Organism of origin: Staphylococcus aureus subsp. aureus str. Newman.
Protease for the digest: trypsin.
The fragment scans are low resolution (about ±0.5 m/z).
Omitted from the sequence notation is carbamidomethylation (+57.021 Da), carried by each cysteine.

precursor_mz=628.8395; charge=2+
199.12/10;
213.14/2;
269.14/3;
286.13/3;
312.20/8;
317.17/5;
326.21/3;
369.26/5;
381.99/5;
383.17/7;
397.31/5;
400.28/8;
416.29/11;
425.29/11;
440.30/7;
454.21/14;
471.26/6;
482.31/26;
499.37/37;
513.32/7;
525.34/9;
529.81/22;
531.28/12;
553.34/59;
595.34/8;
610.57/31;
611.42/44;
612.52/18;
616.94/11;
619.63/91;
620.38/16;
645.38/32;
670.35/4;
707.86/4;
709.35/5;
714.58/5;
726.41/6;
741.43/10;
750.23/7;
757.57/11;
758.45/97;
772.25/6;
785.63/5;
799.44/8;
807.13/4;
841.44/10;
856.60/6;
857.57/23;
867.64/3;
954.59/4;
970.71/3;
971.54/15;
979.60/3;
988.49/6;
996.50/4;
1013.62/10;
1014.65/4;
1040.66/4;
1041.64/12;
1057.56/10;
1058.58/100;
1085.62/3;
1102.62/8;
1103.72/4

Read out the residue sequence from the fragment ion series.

The precursor at m/z 628.8395 with charge 2+ has a neutral mass of 1255.664 Da.

Here is the y series, read from the C-terminus and starting from water plus a proton (19.018):
y2 269.14: +250.12 = a gap that fits H + L/I, or S + Y (order open)
y3 416.29: +147.15 = F
y4 531.28: +114.99 = D
y5 645.38: +114.10 = N
y6 758.45: +113.07 = L/I
y7 857.57: +99.12 = V
y8 971.54: +113.97 = N
y9 1058.58: +87.04 = S
Last y ion to whole peptide (MH+): 198.09 = a gap that fits P + T, or V + V (order open)

b ions: N-terminus first, starting mass one proton (1.007):
b2 199.12: +198.11 = a gap that fits P + T, or V + V (order open)
b3 286.13: +87.01 = S
b4 400.28: +114.15 = N
b5 499.37: +99.09 = V
b7 726.41: +227.04 = a gap that fits A + R, or K/Q + V, or L/I + N (order open)
b8 841.44: +115.03 = D
b9 988.49: +147.05 = F
b10 1102.62: +114.13 = N
Whole peptide (MH+, less water) minus the last b ion: 136.04 = unidentified residues

These steps get as far as <gap 198.11>SNVLNDFN<gap 136.04>, leaving the gaps open. L stands for leucine or isoleucine, which have the same mass.

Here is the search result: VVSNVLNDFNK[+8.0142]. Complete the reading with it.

VV weighs 198.137, for the gap of 198.11.
K[+8.0142] weighs 136.109, for the gap of 136.04.
Whole peptide: calculated 1255.665 Da, measured 1255.664.

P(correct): 99%
Peak identities: 269.14 -> y2; 416.29 -> y3; 531.28 -> y4; 645.38 -> y5; 758.45 -> y6; 857.57 -> y7; 971.54 -> y8; 1058.58 -> y9; 529.81 -> y9 2+; 199.12 -> b2; 286.13 -> b3; 400.28 -> b4; 499.37 -> b5; 726.41 -> b7; 841.44 -> b8; 988.49 -> b9; 1102.62 -> b10; 513.32 -> y4-H2O; 741.43 -> y6-NH3; 954.59 -> y8-NH3; 1040.66 -> y9-H2O; 1041.64 -> y9-NH3; 383.17 -> b4-NH3; 482.31 -> b5-NH3; 595.34 -> b6-NH3; 709.35 -> b7-NH3; 1085.62 -> b10-NH3; 619.63 -> p-H2O 2+; 1103.72 -> b10 M+1